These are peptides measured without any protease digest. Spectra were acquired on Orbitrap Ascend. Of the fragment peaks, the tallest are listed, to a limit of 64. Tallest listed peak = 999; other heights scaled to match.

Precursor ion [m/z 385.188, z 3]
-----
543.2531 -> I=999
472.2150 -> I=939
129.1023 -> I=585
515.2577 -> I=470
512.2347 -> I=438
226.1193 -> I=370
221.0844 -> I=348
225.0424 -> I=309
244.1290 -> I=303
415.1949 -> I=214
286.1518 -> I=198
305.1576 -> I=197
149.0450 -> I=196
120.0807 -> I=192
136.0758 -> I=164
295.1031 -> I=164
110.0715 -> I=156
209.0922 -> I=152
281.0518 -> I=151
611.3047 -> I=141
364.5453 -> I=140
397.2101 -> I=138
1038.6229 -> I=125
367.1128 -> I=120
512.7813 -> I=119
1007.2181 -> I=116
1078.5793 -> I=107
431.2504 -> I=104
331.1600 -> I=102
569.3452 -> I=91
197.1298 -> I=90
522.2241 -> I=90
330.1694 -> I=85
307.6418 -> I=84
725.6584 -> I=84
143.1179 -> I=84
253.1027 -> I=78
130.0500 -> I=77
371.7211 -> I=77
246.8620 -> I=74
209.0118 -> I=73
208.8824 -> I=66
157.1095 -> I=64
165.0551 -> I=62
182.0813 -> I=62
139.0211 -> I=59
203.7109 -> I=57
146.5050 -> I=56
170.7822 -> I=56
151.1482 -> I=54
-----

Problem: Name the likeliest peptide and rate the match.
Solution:
1. REEGAVDKSY | 0.99

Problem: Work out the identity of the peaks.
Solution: 136.0758 (Y immonium); 182.0813 (y1); 286.1518 (b2); 331.1600 (int DKS); 397.2101 (y3); 415.1949 (b3); 472.2150 (b4); 512.2347 (y4); 515.2577 (a5); 543.2531 (b5); 611.3047 (y5)